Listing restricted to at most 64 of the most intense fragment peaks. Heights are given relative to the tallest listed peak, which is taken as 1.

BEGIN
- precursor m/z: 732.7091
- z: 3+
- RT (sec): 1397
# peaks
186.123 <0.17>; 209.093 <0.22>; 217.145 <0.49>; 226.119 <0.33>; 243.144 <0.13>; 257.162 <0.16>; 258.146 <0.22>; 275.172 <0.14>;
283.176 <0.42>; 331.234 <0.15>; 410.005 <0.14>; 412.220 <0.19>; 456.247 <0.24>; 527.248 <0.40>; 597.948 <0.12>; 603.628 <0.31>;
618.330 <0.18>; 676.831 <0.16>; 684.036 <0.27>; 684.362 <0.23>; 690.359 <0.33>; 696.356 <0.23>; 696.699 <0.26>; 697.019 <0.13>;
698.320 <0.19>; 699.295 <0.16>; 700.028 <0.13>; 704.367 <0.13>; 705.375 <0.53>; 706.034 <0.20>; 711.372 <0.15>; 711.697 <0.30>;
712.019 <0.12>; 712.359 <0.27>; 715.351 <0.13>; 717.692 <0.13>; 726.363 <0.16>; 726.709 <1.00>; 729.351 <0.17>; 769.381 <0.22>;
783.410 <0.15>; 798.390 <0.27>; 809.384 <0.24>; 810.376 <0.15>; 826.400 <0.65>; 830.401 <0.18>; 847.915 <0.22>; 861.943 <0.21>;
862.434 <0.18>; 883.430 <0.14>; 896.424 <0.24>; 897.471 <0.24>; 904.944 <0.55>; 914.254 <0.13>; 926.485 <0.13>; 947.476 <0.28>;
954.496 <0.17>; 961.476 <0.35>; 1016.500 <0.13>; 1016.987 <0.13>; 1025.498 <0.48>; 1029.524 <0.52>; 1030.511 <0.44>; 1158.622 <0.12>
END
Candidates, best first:
1. QTQEERSRSEHNLVNIQK (good)
PTMs: none
Formula: C89H150N32O33
Precursor error: +0.5 ppm
Explained intensity: 26%
Cleavages seen: 5 of 17
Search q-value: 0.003
From protein: SAGA-associated factor 29 (Sgf29, Q9DA08)
Residues: 23-40
Taxon: Mus musculus
Precursor neutral mass: 2195.105 Da
Residues whose order the peaks leave open: Q1-L13
Peak identities: 243.144 y4-NH3(2+), 257.162 y2-H2O, 258.146 y2-NH3, 275.172 y2, 704.367 y12-NH3(2+), 726.709 precursor-H2O(3+), 798.390 b13(2+), 847.915 b14(2+), 896.424 b15-NH3(2+), 904.944 b15(2+), 961.476 b16(2+), 1016.500 b17-H2O(2+), 1016.987 b17-NH3(2+), 1025.498 b17(2+)

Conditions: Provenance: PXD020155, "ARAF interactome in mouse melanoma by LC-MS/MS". The sample was taken from Mus musculus. Experimental condition: strain: NRAS-mutated mouse melanoma cells; material: cultured melanoma cells; medium: HAM F-12 with 10% fetal bovine serum; extract: anti-ARAF immunoprecipitation, on-bead tryptic digest. Digestion of the proteins employed trypsin. Tandem mass spectra were obtained on Q Exactive HF-X by means of HCD fragmentation.